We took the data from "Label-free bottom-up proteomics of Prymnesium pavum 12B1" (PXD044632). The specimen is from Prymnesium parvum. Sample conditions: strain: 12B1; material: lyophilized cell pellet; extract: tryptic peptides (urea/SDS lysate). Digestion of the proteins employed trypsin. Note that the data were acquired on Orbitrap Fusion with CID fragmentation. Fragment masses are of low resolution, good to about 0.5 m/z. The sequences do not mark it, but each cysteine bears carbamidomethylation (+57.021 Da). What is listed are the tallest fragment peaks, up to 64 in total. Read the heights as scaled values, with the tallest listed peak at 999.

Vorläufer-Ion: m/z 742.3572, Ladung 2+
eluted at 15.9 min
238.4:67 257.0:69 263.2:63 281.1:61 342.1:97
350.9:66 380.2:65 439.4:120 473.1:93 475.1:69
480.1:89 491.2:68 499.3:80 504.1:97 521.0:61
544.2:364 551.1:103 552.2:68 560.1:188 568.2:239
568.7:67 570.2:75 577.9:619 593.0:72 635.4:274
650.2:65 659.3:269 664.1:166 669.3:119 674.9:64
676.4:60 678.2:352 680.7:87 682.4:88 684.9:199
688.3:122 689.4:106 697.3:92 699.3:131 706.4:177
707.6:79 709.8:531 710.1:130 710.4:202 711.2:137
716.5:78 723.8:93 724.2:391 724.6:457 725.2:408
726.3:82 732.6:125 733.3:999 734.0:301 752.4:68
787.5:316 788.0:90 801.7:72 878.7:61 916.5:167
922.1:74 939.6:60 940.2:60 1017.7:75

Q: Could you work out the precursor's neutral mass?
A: Applying (m/z − 1.00728) × 2 yields 1482.700 Da.

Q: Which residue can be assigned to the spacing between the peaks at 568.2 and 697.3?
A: The interval measures 129.1 and matches glutamate (E), residue mass 129.0.

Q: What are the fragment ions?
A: 544.2 [y4], 568.2 [b5], 577.9 [y9^2+], 635.4 [y10^2+], 659.3 [y5], 669.3 [a6], 684.9 [y11^2+], 697.3 [b6], 733.3 [precursor-H2O^2+], 787.5 [y6], 916.5 [y7], 940.2 [b8], 1017.7 [y8]

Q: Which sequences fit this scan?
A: DVDHTEKDQIQR, high